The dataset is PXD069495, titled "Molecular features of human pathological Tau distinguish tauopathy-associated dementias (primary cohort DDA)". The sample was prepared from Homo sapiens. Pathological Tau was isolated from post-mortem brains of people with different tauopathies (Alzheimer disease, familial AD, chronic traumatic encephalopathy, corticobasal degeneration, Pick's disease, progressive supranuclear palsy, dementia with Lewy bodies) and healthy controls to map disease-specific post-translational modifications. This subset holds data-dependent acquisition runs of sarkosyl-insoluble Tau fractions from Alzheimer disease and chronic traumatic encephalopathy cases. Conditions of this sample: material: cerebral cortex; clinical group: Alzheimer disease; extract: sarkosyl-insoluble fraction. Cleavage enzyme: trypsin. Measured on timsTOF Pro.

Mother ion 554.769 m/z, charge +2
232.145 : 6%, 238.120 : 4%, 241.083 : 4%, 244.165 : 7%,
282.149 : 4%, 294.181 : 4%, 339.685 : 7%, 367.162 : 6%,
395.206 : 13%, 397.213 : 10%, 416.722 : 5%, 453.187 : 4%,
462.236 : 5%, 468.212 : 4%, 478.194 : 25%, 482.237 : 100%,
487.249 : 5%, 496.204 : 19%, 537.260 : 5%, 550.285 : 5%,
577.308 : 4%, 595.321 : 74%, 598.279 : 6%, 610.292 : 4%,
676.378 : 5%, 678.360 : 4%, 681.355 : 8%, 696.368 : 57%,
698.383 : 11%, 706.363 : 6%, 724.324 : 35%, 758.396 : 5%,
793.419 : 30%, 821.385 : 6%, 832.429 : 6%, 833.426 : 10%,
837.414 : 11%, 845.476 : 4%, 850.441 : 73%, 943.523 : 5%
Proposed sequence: EEGPTLSYGR
Probability correct: 99%
Molecular formula: C47H73N13O18
Calculated monoisotopic mass: 1107.5197 Da
Share of listed intensity explained: 67%
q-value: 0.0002
Taxon: Homo sapiens
Measured neutral mass: 1107.523 Da
Residues the ladder does not order: Y8-R10
Fragment annotation:
b_2-H2O+	241.083
y_6-H2O++	339.685
y_3+	395.206
y_7++	397.213
y_8-H2O++	416.722
y_4+	482.237
b_5-H2O+	496.204
y_5-H2O+	577.308
y_5+	595.321
y_6-H2O+	678.360
y_6+	696.368
y_7+	793.419
y_8-H2O+	832.429
y_8+	850.441